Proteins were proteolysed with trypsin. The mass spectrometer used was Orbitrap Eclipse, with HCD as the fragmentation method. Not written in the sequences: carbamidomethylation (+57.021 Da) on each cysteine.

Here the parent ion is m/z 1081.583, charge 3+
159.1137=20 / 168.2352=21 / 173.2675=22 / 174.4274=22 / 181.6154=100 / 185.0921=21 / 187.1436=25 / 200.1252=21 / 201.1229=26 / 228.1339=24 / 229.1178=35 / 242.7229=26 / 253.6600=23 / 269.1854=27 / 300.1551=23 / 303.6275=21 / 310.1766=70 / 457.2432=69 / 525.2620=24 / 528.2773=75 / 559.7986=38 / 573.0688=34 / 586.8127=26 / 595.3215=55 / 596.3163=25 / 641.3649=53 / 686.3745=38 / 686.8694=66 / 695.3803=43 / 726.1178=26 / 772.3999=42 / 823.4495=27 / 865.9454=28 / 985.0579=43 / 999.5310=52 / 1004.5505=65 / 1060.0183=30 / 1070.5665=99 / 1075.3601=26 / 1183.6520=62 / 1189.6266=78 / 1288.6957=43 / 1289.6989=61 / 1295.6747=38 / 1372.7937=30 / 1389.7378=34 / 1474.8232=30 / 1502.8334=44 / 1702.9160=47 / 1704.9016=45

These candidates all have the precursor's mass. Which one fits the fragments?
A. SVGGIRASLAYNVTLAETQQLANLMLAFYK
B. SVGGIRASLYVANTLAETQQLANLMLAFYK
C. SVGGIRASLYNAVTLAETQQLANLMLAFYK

Best fit: C
b and y ions matched in the spectrum: 15 for A, 14 for B and 17 for C.

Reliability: high, 99%
Peak assignments:
159.11  a2
201.12  internal-SL
228.13  internal-NL
310.18  y2
457.24  y3
528.28  y4
559.80  b11(2+)
586.81  b12-17(2+)
595.32  b12(2+)
641.36  b7
686.37  b14-18(2+)
686.87  b14-17(2+)
695.38  b14(2+)
772.40  y6
999.53  y8
1004.55  b10
1070.57  y9
1183.65  y10
1189.63  b12
1288.70  b13
1289.70  b13 13C
1389.74  b14
1502.83  b15
1702.92  b17